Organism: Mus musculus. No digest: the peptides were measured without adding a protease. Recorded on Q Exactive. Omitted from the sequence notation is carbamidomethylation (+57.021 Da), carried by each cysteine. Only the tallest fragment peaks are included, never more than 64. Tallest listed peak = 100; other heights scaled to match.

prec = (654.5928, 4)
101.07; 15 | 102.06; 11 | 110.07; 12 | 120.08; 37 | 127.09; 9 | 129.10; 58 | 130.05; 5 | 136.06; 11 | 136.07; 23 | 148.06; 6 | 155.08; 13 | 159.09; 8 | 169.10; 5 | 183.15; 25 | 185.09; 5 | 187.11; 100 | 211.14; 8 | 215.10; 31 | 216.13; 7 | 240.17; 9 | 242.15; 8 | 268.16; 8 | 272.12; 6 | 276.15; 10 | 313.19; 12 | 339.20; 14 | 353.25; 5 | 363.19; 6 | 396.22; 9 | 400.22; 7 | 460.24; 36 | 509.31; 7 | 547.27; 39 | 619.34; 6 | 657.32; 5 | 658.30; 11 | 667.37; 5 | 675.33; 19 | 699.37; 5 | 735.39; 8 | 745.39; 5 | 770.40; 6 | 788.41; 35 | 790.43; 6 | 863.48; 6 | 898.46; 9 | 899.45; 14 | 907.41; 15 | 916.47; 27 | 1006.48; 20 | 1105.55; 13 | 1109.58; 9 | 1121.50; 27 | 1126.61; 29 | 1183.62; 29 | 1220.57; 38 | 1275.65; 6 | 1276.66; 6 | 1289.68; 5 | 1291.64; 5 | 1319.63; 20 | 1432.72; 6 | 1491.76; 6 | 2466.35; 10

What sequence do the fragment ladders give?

The neutral mass calculated from the precursor m/z 654.5928 and charge 4+ is 2614.342 Da.

Series: y; read from: C-terminus; start: water plus a proton (19.018):
y1 148.06: +129.04 = E
y2 276.15: +128.09 = K
y3 363.19: +87.04 = S
y4 460.24: +97.05 = P
y5 547.27: +87.03 = S
y6 675.33: +128.06 = Q
y7 788.41: +113.08 = L/I
y8 916.47: +128.06 = Q
y10 1126.61: +210.14 = perhaps L/I + P (order unknown)
y11 1183.62: +57.01 = G
Mass difference, last y ion to MH+: 1431.73 = an unresolved gap

b fragments, read from the N-terminus, starting with one proton (1.007):
b2 215.10: +214.09 = perhaps D + V (order unknown)
b3 272.12: +57.02 = G
b? 907.41: +635.29 = an unresolved gap
b? 1006.48: +99.07 = V
b? 1121.50: +115.02 = D
b? 1220.57: +99.07 = V
b? 1319.63: +99.06 = V
b? 1432.72: +113.09 = L/I

The steps fix [214.09]G[635.29]VDVVLG[210.14]QLQSPSKE, where a mass stands for residues that they leave open. L stands for leucine or isoleucine, which have the same mass.

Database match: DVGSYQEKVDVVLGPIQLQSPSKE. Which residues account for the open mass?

The gap of 214.09 is DV, calculated 214.095.
The gap of 635.29 is SYQEK, calculated 635.291.
The gap of 210.14 is PI, calculated 210.137.
Calculated mass 2614.349 Da; observed 2614.342 Da.

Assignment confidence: 0.99
Fragment assignments:
Q immonium: 101.07
E immonium: 102.06
internal GP-CO: 127.09
y1-H2O: 130.05
Y immonium: 136.07
y1: 148.06
internal GP: 155.08
internal PI-CO: 183.15
internal SP: 185.09
a2: 187.11
internal PI: 211.14
b2: 215.10
internal SK: 216.13
internal IQ: 242.15
internal LGP: 268.16
b3: 272.12
y2: 276.15
internal PSK: 313.19
internal PIQ: 339.20
y3: 363.19
internal GPIQ: 396.22
internal SPSK: 400.22
y4: 460.24
y5: 547.27
y6-H2O: 657.32
y6-NH3: 658.30
y6: 675.33
y7-H2O: 770.40
y7: 788.41
y8-H2O: 898.46
y8-NH3: 899.45
b8: 907.41
y8: 916.47
b9: 1006.48
y10-NH3: 1109.58
b10: 1121.50
y10: 1126.61
y11: 1183.62
b11: 1220.57
b12: 1319.63
b13: 1432.72